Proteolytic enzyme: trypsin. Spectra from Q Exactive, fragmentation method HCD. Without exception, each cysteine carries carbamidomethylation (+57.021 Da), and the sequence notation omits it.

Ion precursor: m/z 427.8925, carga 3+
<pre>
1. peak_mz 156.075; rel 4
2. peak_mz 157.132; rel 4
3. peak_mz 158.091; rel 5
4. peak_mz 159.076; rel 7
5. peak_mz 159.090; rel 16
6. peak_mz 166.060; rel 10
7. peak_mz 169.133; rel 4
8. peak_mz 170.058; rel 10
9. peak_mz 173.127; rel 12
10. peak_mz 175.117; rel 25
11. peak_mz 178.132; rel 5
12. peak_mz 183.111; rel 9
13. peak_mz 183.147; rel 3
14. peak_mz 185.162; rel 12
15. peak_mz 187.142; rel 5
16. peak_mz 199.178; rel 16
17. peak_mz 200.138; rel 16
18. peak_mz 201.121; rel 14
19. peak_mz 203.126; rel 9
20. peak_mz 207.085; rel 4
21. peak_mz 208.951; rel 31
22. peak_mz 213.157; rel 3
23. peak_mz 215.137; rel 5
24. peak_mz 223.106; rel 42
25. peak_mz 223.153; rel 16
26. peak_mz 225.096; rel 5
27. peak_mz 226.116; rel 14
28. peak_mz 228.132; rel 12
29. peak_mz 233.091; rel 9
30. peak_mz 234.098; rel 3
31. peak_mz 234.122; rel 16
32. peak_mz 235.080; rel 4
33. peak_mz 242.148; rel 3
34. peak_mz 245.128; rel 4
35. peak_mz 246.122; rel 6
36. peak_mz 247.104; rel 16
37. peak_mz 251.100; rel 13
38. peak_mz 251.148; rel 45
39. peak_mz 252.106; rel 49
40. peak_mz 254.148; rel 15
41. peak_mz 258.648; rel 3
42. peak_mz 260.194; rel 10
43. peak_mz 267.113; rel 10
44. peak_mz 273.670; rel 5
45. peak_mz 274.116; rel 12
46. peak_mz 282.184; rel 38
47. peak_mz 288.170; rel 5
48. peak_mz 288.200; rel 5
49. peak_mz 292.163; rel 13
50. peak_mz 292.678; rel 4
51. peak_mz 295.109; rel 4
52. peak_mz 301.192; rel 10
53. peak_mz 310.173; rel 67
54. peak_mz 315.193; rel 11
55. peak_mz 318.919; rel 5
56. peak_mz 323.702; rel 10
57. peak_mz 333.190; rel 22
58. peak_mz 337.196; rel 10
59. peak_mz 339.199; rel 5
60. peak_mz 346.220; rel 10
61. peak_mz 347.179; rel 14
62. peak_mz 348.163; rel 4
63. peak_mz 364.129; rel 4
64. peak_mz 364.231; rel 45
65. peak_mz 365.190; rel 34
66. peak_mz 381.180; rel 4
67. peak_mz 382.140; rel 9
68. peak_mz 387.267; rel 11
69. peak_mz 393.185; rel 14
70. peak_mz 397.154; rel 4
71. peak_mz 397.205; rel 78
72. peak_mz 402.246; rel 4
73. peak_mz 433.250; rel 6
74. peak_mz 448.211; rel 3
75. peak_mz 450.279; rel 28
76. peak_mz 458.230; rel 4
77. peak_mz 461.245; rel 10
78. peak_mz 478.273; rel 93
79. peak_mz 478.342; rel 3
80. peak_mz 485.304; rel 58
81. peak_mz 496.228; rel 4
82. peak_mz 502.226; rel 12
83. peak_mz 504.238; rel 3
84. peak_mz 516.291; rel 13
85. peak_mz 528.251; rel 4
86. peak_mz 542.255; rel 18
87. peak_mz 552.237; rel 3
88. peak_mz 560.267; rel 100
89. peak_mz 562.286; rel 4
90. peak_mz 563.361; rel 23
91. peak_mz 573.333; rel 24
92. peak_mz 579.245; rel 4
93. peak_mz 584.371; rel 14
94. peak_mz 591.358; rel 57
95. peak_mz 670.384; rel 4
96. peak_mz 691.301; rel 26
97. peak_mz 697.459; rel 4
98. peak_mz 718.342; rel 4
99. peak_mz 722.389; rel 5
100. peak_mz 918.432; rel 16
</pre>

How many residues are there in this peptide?
10 residues in total.

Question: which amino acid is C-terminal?
Lysine [K].

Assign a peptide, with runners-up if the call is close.
LLHNIMYSYK (confidence 99%)

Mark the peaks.
m/z 199.178: a2
m/z 292.163: y2-H2O
m/z 310.173: y2
m/z 346.220: b3-H2O
m/z 364.129: internal MYS-H2O
m/z 364.231: b3
m/z 365.190: internal LHN
m/z 382.140: internal MYS
m/z 397.205: y3
m/z 450.279: a4
m/z 461.245: b4-NH3
m/z 478.273: b4
m/z 496.228: internal HNIM
m/z 528.251: y8^2+
m/z 542.255: y4-H2O
m/z 560.267: y4
m/z 563.361: a5
m/z 591.358: b5
m/z 691.301: y5
m/z 722.389: b6
m/z 918.432: y7

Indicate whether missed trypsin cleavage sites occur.
Count: 0.

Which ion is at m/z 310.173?
The peak at m/z 310.173 is the ion y2, which here means the last 2 residues (YK), charge 1+.

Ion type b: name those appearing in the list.
b3, b4, b5 and b6.